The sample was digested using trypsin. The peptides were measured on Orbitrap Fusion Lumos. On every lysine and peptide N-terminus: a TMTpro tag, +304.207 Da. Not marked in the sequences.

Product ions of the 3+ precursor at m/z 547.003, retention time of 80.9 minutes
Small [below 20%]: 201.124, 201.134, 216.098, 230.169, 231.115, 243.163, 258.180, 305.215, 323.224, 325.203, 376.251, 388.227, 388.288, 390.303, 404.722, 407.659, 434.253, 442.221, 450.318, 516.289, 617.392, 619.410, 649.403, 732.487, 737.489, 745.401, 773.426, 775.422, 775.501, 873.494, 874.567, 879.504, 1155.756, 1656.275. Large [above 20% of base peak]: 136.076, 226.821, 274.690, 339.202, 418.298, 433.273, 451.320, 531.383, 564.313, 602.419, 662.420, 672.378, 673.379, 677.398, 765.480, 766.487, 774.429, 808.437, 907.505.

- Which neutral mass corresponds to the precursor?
  1637.987 Da [(m/z − 1.00728) × 3].

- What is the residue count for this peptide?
  Length: 9 residues.

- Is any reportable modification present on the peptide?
  Negative.

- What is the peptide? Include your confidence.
  QMIMVLAPK (very strong)

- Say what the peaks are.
  274.690 -> y2²⁺; 305.215 -> cleaved tag; 433.273 -> b1; 451.320 -> y1; 564.313 -> b2; 619.410 -> y3; 649.403 -> a3; 677.398 -> b3; 732.487 -> y4; 808.437 -> b4; 907.505 -> b5
Likely co-fragmented peptide: LIAYVTGVQNVR (3+, m/z 546.33): 388.227 -> y3; 516.289 -> y4; 531.383 -> b2; 602.419 -> b3; 672.378 -> y6; 765.480 -> b4; 773.426 -> y7